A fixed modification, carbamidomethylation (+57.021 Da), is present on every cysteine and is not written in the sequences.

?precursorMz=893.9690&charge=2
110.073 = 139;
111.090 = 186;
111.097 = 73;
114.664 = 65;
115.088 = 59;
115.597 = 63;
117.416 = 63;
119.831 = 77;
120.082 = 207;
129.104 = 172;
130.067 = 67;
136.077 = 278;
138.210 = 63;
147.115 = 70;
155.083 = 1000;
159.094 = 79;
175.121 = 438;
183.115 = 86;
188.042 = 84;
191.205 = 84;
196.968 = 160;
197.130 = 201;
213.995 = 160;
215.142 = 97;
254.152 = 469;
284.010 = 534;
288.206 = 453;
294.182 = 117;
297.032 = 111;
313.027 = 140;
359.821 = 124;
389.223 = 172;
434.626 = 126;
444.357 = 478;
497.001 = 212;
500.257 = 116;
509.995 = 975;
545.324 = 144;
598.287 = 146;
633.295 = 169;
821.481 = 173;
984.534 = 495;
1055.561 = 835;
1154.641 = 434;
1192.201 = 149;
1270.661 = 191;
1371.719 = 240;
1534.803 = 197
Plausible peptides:
* PGVYTDVAYYLAWIR (near certain)
Modified residues: none; Error: +8.1 ppm; Cleavages seen: 9 of 14; Source protein: Coagulation factor XII (F12, P00748); Species: Homo sapiens; Order taken from the database: P1-G2, Y4-D6, Y10-L11, A12-W13
Labelled peaks:
110.073 = 139 [unknown];
111.090 = 186 [unknown];
111.097 = 73 [unknown];
114.664 = 65 [unknown];
115.088 = 59 [unknown];
115.597 = 63 [unknown];
117.416 = 63 [unknown];
119.831 = 77 [unknown];
120.082 = 207 [unknown];
129.104 = 172 [unknown];
130.067 = 67 [unknown];
136.077 = 278 [imm. Y];
138.210 = 63 [unknown];
147.115 = 70 [unknown];
155.083 = 1000 [b2+];
159.094 = 79 [imm. W];
175.121 = 438 [y1+];
183.115 = 86 [unknown];
188.042 = 84 [unknown];
191.205 = 84 [unknown];
196.968 = 160 [unknown];
197.130 = 201 [unknown];
213.995 = 160 [unknown];
215.142 = 97 [unknown];
254.152 = 469 [b3+];
284.010 = 534 [unknown];
288.206 = 453 [y2+];
294.182 = 117 [unknown];
297.032 = 111 [unknown];
313.027 = 140 [unknown];
359.821 = 124 [unknown];
389.223 = 172 [unknown];
434.626 = 126 [unknown];
444.357 = 478 [unknown];
497.001 = 212 [unknown];
500.257 = 116 [b5-H2O+];
509.995 = 975 [unknown];
545.324 = 144 [y4+];
598.287 = 146 [unknown];
633.295 = 169 [b6+];
821.481 = 173 [y6+];
984.534 = 495 [y7+];
1055.561 = 835 [y8+];
1154.641 = 434 [y9+];
1192.201 = 149 [unknown];
1270.661 = 191 [unknown];
1371.719 = 240 [unknown];
1534.803 = 197 [unknown]

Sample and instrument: The sample comes from Homo sapiens. Proteolysis was carried out with trypsin. Acquired with HCD fragmentation.